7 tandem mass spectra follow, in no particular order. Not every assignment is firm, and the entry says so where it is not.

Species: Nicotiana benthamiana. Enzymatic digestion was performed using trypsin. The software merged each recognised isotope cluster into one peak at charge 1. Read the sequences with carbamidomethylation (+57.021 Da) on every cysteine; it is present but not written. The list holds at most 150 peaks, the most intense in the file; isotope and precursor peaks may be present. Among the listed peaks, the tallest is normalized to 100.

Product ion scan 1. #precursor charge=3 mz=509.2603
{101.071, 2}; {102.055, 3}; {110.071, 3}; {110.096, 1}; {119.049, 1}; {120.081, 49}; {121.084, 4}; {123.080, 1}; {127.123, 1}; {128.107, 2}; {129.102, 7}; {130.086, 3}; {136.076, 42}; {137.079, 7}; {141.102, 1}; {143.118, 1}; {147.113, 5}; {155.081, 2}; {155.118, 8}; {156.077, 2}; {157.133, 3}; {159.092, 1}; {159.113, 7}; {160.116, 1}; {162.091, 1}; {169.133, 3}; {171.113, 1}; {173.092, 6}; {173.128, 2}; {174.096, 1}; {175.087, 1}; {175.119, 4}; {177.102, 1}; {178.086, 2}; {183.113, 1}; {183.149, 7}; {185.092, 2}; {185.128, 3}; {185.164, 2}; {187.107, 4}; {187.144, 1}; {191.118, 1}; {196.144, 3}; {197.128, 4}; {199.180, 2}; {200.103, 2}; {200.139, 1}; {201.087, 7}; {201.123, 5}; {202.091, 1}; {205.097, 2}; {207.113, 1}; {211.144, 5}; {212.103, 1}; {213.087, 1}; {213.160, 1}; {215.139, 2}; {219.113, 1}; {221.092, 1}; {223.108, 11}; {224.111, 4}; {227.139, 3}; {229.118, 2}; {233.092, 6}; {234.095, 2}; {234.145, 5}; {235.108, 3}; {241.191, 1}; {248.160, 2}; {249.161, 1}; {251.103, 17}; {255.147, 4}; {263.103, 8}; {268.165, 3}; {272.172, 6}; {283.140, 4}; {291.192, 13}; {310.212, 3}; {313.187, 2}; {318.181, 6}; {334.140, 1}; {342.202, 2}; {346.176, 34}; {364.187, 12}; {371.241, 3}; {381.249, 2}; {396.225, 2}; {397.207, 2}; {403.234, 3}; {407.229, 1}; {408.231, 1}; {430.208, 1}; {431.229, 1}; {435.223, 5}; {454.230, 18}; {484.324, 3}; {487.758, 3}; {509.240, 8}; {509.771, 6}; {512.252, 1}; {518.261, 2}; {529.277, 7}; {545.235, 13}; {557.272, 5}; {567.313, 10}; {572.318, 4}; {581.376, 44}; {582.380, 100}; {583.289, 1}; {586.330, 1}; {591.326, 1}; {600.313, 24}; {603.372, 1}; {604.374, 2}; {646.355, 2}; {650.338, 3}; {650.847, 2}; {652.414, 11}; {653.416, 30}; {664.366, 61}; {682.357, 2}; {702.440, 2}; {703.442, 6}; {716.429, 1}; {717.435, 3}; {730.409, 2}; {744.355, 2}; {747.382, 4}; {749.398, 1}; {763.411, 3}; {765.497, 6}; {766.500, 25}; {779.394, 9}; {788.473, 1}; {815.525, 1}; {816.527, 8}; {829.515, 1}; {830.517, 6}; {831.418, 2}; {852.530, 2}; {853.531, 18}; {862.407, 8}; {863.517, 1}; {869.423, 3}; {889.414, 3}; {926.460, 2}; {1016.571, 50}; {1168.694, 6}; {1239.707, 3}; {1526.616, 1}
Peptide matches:
1) [+26.0157]-KYPGGAFDPLGYSK (0.75)
Annotated peaks: y1 147.113, y2 234.145, y3 397.207, y4 454.230, y5 567.313, y6 664.366, y7 779.394, y8 926.460, b1 155.118, b2 318.181, b5 529.277, b6 600.313, b7 747.382, b8 862.407, y1-H2O 129.102, y1-NH3 130.086, y6-H2O 646.355, b5-NH3 512.252, b6-NH3 583.289, a1 127.123, a6 572.318, internal-PGG 212.103, internal-PLG 268.165, internal-PGGA 283.140, internal-AFD 334.140, internal-PGGAF 430.208, internal-PLGY 431.229, internal-PLGYS 518.261, internal-PGGAFD 545.235, F immonium 120.081, Y immonium 136.076, F immonium iso1 121.084, Y immonium iso1 137.079

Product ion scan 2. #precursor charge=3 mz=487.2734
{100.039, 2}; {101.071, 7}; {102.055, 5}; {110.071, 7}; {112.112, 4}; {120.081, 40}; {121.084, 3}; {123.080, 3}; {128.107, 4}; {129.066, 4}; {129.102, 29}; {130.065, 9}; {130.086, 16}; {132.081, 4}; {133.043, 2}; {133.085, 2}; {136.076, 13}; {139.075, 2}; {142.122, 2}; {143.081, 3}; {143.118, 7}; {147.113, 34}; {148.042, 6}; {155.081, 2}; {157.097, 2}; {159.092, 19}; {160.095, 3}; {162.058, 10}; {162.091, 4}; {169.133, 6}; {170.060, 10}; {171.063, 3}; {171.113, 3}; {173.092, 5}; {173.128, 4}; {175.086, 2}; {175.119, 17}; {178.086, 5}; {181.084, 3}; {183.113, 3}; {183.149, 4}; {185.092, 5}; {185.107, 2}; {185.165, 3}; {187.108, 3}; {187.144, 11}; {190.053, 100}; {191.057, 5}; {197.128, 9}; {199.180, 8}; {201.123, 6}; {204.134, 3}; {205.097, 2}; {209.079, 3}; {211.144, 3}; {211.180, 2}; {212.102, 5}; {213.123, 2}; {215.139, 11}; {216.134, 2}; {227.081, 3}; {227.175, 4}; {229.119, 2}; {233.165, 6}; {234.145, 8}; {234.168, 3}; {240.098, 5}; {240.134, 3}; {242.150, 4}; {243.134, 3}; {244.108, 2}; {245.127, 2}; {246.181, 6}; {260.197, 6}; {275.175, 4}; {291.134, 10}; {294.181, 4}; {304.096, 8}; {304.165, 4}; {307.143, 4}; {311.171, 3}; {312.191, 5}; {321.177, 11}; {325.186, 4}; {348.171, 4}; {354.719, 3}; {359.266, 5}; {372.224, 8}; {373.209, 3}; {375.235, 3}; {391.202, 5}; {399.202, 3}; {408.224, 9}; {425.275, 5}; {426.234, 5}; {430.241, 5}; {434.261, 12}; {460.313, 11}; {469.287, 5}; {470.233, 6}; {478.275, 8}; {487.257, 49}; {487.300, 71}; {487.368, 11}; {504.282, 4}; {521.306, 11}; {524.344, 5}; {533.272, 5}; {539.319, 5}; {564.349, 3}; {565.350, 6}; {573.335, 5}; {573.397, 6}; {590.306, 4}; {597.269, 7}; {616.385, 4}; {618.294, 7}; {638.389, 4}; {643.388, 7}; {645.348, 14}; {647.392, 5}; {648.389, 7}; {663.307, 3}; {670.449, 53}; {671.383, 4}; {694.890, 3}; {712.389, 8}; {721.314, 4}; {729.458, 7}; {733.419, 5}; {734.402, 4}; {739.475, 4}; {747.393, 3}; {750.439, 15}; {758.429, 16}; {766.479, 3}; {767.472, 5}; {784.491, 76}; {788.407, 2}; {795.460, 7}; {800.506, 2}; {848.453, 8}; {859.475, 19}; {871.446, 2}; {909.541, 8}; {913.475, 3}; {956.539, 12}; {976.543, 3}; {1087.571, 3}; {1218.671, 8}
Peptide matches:
1) AGLLEKDWIISSK (0.90)
Annotated peaks: y1 147.113, y2 234.145, y3 321.177, y4 434.261, y6 733.419, y7 848.453, y8 976.543, y10 1218.671, y12++ 694.890, b2 129.066, b3 242.150, b8 913.475, y1-H2O 129.102, y1-NH3 130.086, y2-H2O 216.134, y9-H2O 1087.571, a2 101.071, E immonium 102.055, W immonium 159.092, W immonium iso1 160.095

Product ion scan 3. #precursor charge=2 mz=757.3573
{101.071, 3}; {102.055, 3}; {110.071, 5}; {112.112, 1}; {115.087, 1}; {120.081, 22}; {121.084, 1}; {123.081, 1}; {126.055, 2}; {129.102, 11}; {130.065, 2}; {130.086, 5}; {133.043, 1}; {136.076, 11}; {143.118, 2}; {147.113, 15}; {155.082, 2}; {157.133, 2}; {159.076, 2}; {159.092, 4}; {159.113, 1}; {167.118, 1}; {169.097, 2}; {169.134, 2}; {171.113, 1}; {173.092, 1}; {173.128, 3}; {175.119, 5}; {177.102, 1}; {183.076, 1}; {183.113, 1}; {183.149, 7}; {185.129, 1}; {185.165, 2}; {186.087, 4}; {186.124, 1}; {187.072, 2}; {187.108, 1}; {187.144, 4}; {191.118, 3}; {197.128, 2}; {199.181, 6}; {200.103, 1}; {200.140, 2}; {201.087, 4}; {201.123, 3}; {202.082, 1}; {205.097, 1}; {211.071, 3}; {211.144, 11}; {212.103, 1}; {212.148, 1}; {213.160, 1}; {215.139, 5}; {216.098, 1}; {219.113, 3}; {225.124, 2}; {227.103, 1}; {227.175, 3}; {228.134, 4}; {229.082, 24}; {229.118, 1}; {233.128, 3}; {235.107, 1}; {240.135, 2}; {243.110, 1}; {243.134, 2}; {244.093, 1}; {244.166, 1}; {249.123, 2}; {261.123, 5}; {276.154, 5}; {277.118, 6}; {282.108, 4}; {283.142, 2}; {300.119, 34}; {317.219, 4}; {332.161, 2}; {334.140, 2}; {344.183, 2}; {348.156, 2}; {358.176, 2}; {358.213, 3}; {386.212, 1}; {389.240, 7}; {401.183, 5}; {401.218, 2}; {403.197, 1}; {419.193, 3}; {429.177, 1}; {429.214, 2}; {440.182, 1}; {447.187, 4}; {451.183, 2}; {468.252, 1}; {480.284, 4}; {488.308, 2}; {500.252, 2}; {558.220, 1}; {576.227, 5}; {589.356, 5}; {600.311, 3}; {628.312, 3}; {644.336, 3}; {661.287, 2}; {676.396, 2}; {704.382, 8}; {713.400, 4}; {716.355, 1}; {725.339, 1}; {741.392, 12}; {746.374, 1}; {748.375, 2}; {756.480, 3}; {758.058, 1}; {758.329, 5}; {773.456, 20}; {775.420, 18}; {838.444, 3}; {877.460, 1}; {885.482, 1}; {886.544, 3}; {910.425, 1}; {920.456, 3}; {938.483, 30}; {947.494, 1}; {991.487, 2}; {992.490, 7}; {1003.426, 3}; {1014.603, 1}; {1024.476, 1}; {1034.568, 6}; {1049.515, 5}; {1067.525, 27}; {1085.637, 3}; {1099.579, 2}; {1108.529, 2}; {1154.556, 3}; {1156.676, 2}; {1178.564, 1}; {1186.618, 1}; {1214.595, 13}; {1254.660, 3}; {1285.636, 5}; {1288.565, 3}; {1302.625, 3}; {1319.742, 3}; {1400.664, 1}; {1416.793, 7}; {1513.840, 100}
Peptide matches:
1) [+42.0106]-ADAFEYADTVLEK (0.85)
Annotated peaks: y1 147.113, y2 276.154, y3 389.240, y4 488.308, y5 589.356, y6 704.382, y7 775.420, y8 938.483, y9 1067.525, y10 1214.595, y11 1285.636, y12 1400.664, b2 229.082, b3 300.119, b4 447.187, b5 576.227, y1-H2O 129.102, y1-NH3 130.086, y6-NH3++ 344.183, y9-H2O 1049.515, b2-H2O 211.071, b3-H2O 282.108, b4-H2O 429.177, b5-H2O 558.220, a2 201.087, a4 419.193, internal-DA-CO 159.076, internal-TV-CO 173.128, internal-TV-H2O 183.113, internal-VL-CO 185.165, internal-DA 187.072, internal-AF-CO 191.118, internal-TV 201.123, internal-VL 213.160, internal-LE-CO 215.139, internal-AF 219.113, internal-LE-H2O 225.124, internal-YA 235.107, internal-LE 243.134, internal-FE-CO 249.123, internal-FE 277.118, internal-DAF 334.140, internal-AFE 348.156, internal-FEY 440.182, internal-YADT 451.183, E immonium 102.055, F immonium 120.081, Y immonium 136.076, F immonium iso1 121.084

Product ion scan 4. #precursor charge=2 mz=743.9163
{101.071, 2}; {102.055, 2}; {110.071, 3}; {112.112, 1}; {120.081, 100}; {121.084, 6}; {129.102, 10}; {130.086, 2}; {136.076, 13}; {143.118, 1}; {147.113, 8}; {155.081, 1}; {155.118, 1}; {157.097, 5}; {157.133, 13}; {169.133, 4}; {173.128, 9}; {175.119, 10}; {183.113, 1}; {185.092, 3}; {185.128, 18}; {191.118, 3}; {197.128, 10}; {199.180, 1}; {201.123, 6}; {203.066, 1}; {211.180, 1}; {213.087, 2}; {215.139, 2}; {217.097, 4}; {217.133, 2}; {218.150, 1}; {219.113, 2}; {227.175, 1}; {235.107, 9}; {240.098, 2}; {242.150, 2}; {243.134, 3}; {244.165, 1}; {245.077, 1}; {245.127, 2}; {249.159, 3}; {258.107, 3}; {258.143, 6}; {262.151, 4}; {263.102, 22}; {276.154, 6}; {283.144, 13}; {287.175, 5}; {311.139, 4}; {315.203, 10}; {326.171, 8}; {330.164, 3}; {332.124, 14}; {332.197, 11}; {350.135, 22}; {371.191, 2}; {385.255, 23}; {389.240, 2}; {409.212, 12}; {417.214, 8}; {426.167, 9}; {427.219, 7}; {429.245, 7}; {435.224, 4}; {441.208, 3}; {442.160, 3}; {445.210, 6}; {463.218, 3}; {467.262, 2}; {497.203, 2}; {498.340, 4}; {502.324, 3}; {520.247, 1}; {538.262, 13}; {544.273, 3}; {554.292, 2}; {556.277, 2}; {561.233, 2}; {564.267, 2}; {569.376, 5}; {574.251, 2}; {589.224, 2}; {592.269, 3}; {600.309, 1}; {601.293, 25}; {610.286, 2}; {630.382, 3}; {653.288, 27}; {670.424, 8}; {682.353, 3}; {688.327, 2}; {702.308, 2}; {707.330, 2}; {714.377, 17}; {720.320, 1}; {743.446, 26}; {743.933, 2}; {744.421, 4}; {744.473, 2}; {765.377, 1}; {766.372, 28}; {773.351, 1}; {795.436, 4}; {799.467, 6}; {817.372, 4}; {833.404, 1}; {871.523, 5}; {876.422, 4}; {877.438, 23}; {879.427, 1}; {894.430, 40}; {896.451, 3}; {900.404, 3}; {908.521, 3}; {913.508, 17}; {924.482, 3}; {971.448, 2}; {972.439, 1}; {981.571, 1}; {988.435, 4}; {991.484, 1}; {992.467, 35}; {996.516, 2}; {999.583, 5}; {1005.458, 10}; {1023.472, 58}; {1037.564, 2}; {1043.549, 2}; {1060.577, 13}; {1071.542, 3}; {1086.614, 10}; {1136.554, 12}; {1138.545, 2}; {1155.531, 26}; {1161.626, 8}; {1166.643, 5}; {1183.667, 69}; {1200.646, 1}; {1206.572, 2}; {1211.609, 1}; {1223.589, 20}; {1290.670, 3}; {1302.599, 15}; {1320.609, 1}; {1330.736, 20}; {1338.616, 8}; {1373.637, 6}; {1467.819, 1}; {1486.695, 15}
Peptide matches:
1) GVFP[+15.9949]AQQLQLIEK (0.65)
Annotated peaks: y1 147.113, y2 276.154, y3 389.240, y4 502.324, y5 630.382, y7 871.523, y8 999.583, y10 1183.667, y11 1330.736, b2 157.097, b4 417.214, y1-NH3 130.086, y2-H2O 258.143, y8-H2O 981.571, y10-NH3 1166.643, a2 129.102, internal-P[+15.9949]AQQ 441.208, internal-P[+15.9949]AQQL 554.292, internal-P[+15.9949]AQQLQ 682.353, Q immonium 101.071, E immonium 102.055, F immonium 120.081, F immonium iso1 121.084

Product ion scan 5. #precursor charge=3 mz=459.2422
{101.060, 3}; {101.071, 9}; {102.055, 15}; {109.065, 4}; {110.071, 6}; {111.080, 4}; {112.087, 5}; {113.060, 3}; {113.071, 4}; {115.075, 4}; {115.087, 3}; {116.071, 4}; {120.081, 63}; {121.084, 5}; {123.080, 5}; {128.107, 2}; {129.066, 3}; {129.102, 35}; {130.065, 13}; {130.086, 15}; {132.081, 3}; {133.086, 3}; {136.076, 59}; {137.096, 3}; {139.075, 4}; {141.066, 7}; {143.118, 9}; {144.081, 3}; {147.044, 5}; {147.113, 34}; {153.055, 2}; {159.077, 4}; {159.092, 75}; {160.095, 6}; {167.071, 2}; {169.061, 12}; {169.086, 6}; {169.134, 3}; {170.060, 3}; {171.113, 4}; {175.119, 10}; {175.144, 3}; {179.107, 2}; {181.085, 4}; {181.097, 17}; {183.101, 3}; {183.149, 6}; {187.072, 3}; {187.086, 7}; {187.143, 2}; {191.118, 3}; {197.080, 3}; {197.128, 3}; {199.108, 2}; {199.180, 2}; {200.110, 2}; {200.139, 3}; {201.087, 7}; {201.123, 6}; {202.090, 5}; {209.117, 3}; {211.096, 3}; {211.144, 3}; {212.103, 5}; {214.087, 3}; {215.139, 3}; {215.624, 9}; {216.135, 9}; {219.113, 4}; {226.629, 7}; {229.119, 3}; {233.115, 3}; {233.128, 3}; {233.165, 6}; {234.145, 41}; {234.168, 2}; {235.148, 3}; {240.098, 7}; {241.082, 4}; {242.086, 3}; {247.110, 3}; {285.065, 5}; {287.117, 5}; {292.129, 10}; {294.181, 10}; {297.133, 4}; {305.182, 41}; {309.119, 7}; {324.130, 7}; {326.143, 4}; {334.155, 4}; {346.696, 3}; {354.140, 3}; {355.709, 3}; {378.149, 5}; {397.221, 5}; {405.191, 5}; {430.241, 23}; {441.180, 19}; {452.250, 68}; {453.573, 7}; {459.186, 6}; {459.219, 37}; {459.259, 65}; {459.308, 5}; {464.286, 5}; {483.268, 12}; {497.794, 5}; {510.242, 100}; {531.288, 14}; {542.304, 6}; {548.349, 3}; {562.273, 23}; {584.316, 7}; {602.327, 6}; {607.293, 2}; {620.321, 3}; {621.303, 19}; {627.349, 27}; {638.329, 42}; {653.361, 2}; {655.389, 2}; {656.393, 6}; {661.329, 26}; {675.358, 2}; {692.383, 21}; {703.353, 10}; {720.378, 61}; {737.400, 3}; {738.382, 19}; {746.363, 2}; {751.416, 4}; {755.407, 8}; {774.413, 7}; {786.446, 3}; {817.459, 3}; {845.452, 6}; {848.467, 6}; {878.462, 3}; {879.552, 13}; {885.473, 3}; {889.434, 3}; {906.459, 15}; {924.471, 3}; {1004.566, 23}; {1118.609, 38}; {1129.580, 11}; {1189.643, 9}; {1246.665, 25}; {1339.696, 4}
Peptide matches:
1) Q[+0.9840]GANRPLWFASK (0.95)
Annotated peaks: y1 147.113, y2 234.145, y3 305.182, y4 452.250, y4++ 226.629, y5 638.329, y6 751.416, y7 848.467, y8 1004.566, y9 1118.609, y10 1189.643, y10+++ 397.221, y11 1246.665, b2 187.072, b7 738.382, b8 924.471, y1-H2O 129.102, y1-NH3 130.086, y2-H2O 216.135, y2-NH3++ 109.065, y5-H2O 620.321, y5-NH3 621.303, b2-H2O 169.061, b3-H2O 240.098, b3-NH3 241.082, b4-H2O 354.140, b5-H2O 510.242, b6-H2O 607.293, b7-H2O 720.378, b8-H2O 906.459, a1 102.055, a2 159.077, internal-GA-CO 101.071, internal-GA 129.066, internal-PL-CO 183.149, internal-FA-CO 191.118, internal-PL 211.144, internal-FA 219.113, internal-WF 334.155, internal-WFA 405.191, R-NH3 immonium 112.087, F immonium 120.081, W immonium 159.092, F immonium iso1 121.084, W immonium iso1 160.095, y2 iso1 235.148

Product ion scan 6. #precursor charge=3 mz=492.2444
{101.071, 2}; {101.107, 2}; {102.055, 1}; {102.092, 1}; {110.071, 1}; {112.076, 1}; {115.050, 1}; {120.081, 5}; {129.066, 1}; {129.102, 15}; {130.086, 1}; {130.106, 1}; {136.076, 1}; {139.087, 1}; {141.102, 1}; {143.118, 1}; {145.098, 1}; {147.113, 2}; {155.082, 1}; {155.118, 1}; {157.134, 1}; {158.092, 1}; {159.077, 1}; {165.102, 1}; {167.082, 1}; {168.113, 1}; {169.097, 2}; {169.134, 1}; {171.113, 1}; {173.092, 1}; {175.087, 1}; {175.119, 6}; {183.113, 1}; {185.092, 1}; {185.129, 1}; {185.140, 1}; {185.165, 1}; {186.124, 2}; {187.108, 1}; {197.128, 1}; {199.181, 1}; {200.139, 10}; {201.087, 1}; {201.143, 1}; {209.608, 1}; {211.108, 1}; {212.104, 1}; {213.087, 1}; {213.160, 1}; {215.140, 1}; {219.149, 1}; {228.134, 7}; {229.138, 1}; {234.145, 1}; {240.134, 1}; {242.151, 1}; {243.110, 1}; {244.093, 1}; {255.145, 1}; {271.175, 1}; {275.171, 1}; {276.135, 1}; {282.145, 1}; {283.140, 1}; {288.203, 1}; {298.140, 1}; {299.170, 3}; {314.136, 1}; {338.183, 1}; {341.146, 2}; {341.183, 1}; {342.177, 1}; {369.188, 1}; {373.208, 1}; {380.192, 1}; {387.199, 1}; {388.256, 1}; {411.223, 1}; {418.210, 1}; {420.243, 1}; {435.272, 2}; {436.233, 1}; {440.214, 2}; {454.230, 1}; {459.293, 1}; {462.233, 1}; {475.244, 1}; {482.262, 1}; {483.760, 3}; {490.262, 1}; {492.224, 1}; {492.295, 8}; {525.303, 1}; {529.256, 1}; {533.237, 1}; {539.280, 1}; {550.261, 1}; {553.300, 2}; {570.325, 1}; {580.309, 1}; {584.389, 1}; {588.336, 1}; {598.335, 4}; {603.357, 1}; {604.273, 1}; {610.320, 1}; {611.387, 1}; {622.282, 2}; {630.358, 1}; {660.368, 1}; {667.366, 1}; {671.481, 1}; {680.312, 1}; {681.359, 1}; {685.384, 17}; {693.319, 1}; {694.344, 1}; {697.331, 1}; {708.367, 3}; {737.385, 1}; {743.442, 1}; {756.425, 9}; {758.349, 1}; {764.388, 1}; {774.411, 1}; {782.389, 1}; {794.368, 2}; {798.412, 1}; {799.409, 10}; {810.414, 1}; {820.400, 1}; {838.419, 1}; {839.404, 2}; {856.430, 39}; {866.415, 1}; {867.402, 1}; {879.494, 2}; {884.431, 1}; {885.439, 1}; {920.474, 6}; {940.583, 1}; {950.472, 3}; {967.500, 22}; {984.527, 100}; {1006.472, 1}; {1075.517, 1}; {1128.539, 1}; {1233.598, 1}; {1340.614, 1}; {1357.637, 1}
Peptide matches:
1) VPDQLQTAEGW[+15.9949]SK (0.40)
Annotated peaks: y1 147.113, y2 234.145, y5 622.282, y6 693.319, y7 794.368, b2 197.128, b4 440.214, b5 553.300, b6 681.359, y1-H2O 129.102, y1-NH3 130.086, y3-H2O 418.210, y3-H2O++ 209.608, y5-H2O 604.273, y12-H2O 1357.637, b7-H2O 764.388, a2 169.134, a5 525.303, Q immonium 101.071, K immonium 101.107, E immonium 102.055, y1-H2O iso1 130.106

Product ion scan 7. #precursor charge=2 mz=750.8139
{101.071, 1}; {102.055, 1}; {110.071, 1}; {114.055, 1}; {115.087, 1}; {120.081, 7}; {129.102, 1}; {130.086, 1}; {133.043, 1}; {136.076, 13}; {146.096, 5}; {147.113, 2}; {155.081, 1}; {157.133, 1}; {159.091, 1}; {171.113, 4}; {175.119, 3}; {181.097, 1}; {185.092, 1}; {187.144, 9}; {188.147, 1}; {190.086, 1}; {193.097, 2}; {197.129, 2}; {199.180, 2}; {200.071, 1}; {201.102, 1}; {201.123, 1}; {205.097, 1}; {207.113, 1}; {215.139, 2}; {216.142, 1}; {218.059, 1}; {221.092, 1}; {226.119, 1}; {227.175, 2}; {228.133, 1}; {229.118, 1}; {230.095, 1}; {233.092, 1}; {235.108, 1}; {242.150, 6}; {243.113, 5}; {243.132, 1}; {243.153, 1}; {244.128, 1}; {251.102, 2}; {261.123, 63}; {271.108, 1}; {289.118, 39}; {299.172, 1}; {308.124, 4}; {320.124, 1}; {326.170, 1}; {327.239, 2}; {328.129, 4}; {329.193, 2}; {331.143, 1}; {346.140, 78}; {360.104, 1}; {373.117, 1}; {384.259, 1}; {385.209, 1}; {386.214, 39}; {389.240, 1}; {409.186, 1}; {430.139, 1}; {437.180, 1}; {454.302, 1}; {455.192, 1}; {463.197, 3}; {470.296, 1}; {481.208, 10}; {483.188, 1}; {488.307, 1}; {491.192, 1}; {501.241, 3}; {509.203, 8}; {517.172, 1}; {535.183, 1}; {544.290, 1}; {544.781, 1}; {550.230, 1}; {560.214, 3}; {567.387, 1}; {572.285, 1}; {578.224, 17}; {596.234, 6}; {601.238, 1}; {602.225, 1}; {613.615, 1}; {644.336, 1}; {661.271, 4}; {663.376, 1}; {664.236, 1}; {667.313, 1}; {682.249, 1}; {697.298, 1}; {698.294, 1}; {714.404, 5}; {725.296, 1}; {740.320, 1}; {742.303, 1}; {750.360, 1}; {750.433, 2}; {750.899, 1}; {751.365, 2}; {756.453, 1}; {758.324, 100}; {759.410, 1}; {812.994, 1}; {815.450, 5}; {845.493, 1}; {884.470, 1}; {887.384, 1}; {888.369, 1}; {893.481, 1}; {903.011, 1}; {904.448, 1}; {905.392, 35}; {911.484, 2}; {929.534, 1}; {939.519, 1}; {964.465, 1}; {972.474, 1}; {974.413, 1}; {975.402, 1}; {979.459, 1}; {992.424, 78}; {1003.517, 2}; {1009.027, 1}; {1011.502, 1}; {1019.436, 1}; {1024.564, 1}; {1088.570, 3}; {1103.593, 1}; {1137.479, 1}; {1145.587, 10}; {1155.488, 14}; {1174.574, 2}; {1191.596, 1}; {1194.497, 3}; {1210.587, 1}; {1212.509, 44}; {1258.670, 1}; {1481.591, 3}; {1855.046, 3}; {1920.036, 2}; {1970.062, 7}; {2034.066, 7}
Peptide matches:
1) [+26.0157]-DFGYSFPCDGPGR (0.75)
Annotated peaks: y1 175.119, y3 329.193, y4 386.214, y5 501.241, y6 661.271, y6++ 331.143, y7 758.324, y8 905.392, y9 992.424, y10 1155.488, y11 1212.509, b2 289.118, b3 346.140, b4 509.203, b5 596.234, y7-H2O 740.320, y8-H2O 887.384, y8-NH3 888.369, y9-H2O 974.413, y9-NH3 975.402, y10-H2O 1137.479, y11-H2O 1194.497, b2-H2O 271.108, b3-H2O 328.129, b4-H2O 491.192, b5-H2O 578.224, b6-H2O 725.296, a1 114.055, a2 261.123, a4 481.208, p-NH3++ 742.303, internal-GP 155.081, internal-GY-CO 193.097, internal-FG 205.097, internal-SF-CO 207.113, internal-GY 221.092, internal-YS-H2O 233.092, internal-SF 235.108, internal-YS 251.102, internal-GYS 308.124, internal-PCD 373.117, internal-PCDG 430.139, internal-FGYS 455.192, F immonium 120.081, C(cam) immonium 133.043, Y immonium 136.076